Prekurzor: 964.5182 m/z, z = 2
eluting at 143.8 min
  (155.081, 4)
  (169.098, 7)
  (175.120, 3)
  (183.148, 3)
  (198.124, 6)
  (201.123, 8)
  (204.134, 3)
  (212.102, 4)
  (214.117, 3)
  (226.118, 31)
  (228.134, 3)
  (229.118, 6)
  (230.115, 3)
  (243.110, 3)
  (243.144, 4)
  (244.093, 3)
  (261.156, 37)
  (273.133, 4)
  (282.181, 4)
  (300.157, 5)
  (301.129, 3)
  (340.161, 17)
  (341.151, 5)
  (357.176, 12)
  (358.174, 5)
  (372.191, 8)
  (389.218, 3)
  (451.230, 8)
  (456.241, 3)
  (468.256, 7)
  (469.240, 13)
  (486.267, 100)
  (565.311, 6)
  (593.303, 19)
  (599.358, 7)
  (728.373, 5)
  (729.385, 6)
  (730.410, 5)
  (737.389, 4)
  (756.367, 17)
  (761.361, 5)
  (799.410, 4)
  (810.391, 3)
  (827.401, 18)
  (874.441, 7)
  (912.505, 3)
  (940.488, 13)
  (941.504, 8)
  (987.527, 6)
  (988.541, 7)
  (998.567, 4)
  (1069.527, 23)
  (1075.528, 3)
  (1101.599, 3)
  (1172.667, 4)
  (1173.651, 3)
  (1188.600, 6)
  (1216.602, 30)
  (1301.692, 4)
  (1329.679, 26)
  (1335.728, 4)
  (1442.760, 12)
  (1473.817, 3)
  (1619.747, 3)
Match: DLAGVHYALEFLIPQNK, 99%
PTMs: none
Theoretical neutral mass: 1927.0203 Da
Matched intensity: 80%
Bond coverage: 14 of 16
Source protein: Glutamate synthase, 4Fe-4S protein, small subunit (gltD, Q1LI92)
Protein positions: 263-279
Protein's organism: Cupriavidus metallidurans
Measured neutral mass: 1927.022 Da
Stretches of unproven order: D1-L2, N16-K17
Marked peaks: int. PQ-CO at 198.124 | a2 at 201.123 | int. PQ at 226.118 | int. AGV at 228.134 | b2 at 229.118 | int. QN at 243.110 | y2-H2O at 243.144 | y2 at 261.156 | int. HY-CO at 273.133 | b3 at 300.157 | int. HY at 301.129 | int. PQN at 340.161 | b4 at 357.176 | y3-NH3 at 372.191 | y3 at 389.218 | b5 at 456.241 | y4-H2O at 468.256 | y4-NH3 at 469.240 | y4 at 486.267 | a6 at 565.311 | b6 at 593.303 | y5 at 599.358 | y12-NH3 2+ at 728.373 | b7 at 756.367 | a8 at 799.410 | b8 at 827.401 | b9 at 940.488 | y8 at 988.541 | b10 at 1069.527 | y10 at 1172.667 | a11 at 1188.600 | b11 at 1216.602 | a12 at 1301.692 | b12 at 1329.679 | y11 at 1335.728 | b13 at 1442.760

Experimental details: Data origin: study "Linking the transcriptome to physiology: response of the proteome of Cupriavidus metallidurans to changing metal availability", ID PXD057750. The material is from Cupriavidus metallidurans CH34. For digestion, trypsin was used. Acquisition details: instrument Orbitrap Exploris 480, fragmentation HCD.